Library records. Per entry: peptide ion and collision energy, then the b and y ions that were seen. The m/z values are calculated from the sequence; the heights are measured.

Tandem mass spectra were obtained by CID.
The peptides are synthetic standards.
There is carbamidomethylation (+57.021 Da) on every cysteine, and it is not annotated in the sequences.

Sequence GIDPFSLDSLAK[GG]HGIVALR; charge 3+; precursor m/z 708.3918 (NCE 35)
977.031 / 100 [y(17)²⁺]
919.518 / 48 [y(16)²⁺]
882.968 / 4 [b(16)²⁺]
870.991 / 17 [y(15)²⁺]
845.404 / 2 [b(8)]
833.433 / 4 [b(15)²⁺]
797.457 / 19 [y(14)²⁺]
765.473 / 2 [y(7)]
753.941 / 19 [y(13)²⁺]
748.381 / 6 [b(13)²⁺]
730.377 / 4 [b(7)]
697.399 / 17 [y(12)²⁺]
639.886 / 15 [y(11)²⁺]
628.414 / 6 [y(6)]
617.293 / 4 [b(6)]
596.370 / 4 [y(10)²⁺]
571.393 / 2 [y(5)]
539.828 / 6 [y(9)²⁺]
530.261 / 2 [b(5)]
504.309 / 4 [y(8)²⁺]
458.309 / 6 [y(4)]
383.193 / 4 [b(4)]
286.140 / 6 [b(3)]

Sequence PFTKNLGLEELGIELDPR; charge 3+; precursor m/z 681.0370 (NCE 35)
1412.778 / 2 [b(13)]
1299.694 / 3 [b(12)]
1242.673 / 4 [b(11)]
1170.600 / 1 [y(10)]
1129.589 / 7 [b(10)]
1041.557 / 3 [y(9)]
1000.546 / 7 [b(9)]
972.525 / 2 [y(17)²⁺]
933.996 / 2 [b(17)²⁺]
912.515 / 10 [y(8)]
898.991 / 6 [y(16)²⁺]
885.470 / 69 [b(16)²⁺]
871.504 / 15 [b(8)]
848.467 / 2 [y(15)²⁺]
827.956 / 28 [b(15)²⁺]
799.431 / 84 [y(7)]
784.420 / 3 [y(14)²⁺]
771.414 / 62 [b(14)²⁺]
758.420 / 6 [b(7)]
742.409 / 24 [y(6)]
727.398 / 2 [y(13)²⁺]
706.893 / 24 [b(13)²⁺]
701.398 / 11 [b(6)]
670.856 / 4 [y(12)²⁺]
650.351 / 27 [b(12)²⁺]
642.346 / 9 [y(11)²⁺]
629.325 / 64 [y(5)]
621.840 / 40 [b(11)²⁺]
588.314 / 8 [b(5)]
585.804 / 6 [y(10)²⁺]
565.298 / 16 [b(10)²⁺]
521.282 / 3 [y(9)²⁺]
500.283 / 31 [y(4)]
474.271 / 1 [b(4)]
456.761 / 3 [y(8)²⁺]
436.255 / 2 [b(8)²⁺]
400.219 / 2 [y(7)²⁺]
387.199 / 21 [y(3)]
371.708 / 5 [y(6)²⁺]
346.176 / 6 [b(3)]
272.172 / 100 [y(2)]
245.128 / 2 [b(2)]

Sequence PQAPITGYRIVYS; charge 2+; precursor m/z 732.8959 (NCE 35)
1239.673 / 25 [y(11)]
1196.679 / 10 [b(11)]
1168.636 / 51 [y(10)]
1097.610 / 3 [b(10)]
1071.583 / 4 [y(9)]
984.526 / 3 [b(9)]
958.499 / 11 [y(8)]
857.452 / 10 [y(7)]
828.425 / 3 [b(8)]
800.430 / 3 [y(6)]
684.370 / 3 [y(12)²⁺]
680.375 / 100 [b(12)²⁺]
665.362 / 7 [b(7)]
637.367 / 8 [y(5)]
620.340 / 7 [y(11)²⁺]
608.340 / 5 [b(6)]
598.843 / 37 [b(11)²⁺]
584.822 / 10 [y(10)²⁺]
549.309 / 13 [b(10)²⁺]
536.295 / 2 [y(9)²⁺]
507.293 / 6 [b(5)]
492.767 / 5 [b(9)²⁺]
481.266 / 1 [y(4)]
479.753 / 2 [y(8)²⁺]
400.719 / 2 [y(6)²⁺]
394.208 / 3 [b(4)]
368.182 / 1 [y(3)]
297.156 / 15 [b(3)]
269.113 / 4 [y(2)]
226.119 / 6 [b(2)]

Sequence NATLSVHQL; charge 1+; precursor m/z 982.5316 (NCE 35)
868.489 / 5 [y(8)]
851.437 / 100 [b(8)]
797.452 / 18 [y(7)]
723.378 / 55 [b(7)]
696.404 / 12 [y(6)]
586.320 / 4 [b(6)]
583.320 / 21 [y(5)]
496.288 / 6 [y(4)]
397.219 / 46 [y(3)]